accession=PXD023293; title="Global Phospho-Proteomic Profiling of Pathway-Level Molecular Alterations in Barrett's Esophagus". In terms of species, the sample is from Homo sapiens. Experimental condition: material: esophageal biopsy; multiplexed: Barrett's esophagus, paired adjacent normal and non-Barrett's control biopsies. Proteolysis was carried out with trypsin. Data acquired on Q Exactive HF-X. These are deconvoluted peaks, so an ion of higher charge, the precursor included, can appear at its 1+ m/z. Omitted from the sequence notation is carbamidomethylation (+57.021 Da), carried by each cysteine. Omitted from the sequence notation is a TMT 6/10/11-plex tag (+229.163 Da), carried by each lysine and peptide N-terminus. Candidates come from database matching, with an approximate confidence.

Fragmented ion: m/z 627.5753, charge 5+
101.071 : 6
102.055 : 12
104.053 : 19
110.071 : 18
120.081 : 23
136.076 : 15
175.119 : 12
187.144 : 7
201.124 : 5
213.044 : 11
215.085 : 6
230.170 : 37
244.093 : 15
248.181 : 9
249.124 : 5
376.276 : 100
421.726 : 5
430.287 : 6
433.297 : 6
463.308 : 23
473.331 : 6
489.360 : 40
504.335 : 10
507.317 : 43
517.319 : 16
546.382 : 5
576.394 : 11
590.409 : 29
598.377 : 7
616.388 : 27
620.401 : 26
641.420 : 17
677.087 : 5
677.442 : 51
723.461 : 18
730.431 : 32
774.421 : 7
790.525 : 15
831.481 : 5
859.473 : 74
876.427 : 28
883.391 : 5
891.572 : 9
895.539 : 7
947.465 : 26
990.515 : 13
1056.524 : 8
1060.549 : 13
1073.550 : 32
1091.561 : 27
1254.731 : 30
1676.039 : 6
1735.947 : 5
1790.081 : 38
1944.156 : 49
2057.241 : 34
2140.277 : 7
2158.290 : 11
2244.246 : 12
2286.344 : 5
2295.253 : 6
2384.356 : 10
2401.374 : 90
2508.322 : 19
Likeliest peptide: AAFIKAEKENPGLTQDIIMK
Probability: 99%
Elemental formula: C131[13C]16H245N29[15N]4O38S; Share of listed intensity explained: 41%; Protein: Programmed cell death protein 10 (PDCD10, Q9BUL8); Taxon: Homo sapiens; Precursor neutral mass: 3132.840 Da; Residues the ladder does not order: A1-E9, P11-G12
Labelled peaks: 376.276 -> y1; 2401.374 -> b16; 1944.156 -> b12; 507.317 -> y2; 1790.081 -> b10; 230.170 -> whole tag; 2057.241 -> b13; 620.401 -> y3; 120.081 -> F immonium; 104.053 -> M immonium; 102.055 -> E immonium; 2158.290 -> b14; 2384.356 -> b16-NH3; 2140.277 -> b14-H2O; 895.539 -> b10++; 1676.039 -> b9; 101.071 -> Q immonium; 2286.344 -> b15; 831.481 -> y5-NH3